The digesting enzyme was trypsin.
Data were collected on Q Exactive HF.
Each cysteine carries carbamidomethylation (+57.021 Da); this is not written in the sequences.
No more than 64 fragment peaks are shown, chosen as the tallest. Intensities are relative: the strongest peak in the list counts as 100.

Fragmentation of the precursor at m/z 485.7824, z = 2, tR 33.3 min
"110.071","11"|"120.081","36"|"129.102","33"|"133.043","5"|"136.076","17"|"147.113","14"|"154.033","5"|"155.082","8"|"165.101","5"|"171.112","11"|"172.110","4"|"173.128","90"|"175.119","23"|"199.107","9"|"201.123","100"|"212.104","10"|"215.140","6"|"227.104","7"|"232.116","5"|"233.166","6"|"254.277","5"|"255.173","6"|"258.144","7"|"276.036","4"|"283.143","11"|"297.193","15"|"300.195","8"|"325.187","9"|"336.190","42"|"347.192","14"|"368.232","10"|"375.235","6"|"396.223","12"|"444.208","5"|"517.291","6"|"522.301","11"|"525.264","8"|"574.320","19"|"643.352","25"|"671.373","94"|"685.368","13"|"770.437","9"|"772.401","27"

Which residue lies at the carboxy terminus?
Residue: lysine (K).

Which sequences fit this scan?
SLVPGGIAEK [firm]

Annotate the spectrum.
201.123 → b2
671.373 → y7
173.128 → a2
336.190 → y7++
129.102 → y1-H2O
574.320 → y6
347.192 → y3
147.113 → y1
396.223 → internal PGGIA
171.112 → internal GI
212.104 → internal PGG
325.187 → internal PGGI
770.437 → y8
300.195 → b3
525.264 → internal PGGIAE
155.082 → internal PG
258.144 → y2-H2O